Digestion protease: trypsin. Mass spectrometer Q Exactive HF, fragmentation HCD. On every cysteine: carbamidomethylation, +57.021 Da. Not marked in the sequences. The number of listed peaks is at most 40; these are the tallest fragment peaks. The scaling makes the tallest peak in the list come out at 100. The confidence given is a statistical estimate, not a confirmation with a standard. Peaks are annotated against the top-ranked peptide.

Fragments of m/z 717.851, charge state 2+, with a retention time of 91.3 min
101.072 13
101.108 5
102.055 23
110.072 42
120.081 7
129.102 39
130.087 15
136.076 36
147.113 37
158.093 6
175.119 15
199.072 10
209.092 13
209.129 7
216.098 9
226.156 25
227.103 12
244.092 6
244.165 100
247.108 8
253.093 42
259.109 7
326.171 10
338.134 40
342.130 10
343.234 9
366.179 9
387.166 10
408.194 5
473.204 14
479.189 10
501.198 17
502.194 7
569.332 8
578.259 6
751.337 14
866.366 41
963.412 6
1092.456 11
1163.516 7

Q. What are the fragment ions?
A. {"imm Q": 101.07, "imm K": 101.11, "imm E": 102.06, "imm H": 110.07, "y(1)-H2O": 129.10, "y(1)-NH3": 130.09, "imm Y": 136.08, "y(1)": 147.11, "b(2)": 209.09, "y(2)-H2O": 226.16, "int(PE)": 227.10, "y(2)": 244.17, "int(HD)": 253.09, "int(PEV)": 326.17, "b(3)": 338.13, "int(DPE)": 342.13, "y(3)": 343.23, "int(IHD)": 366.18, "b(8)-H2O^2": 473.20, "int(HDPE)": 479.19, "b(4)": 501.20, "y(5)": 569.33, "b(6)": 751.34, "b(7)": 866.37, "b(8)": 963.41, "b(9)": 1092.46}

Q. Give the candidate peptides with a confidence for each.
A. [Gln->pyro-Glu]-QPEYIHDPEVPK, probability 0.99

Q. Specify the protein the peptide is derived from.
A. Cilia-and flagella-associated protein 96 (CHLRE_03g146127v5, A8J2Y0), residues 293 to 304.

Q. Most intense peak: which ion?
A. m/z 244.165, ion y(2), the last 2 residues (PK), charge 1+.

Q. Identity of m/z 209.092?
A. The peak at m/z 209.092 is b(2): the first 2 residues (QP), charge 1+.

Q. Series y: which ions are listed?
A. y1, y2, y3 and y5.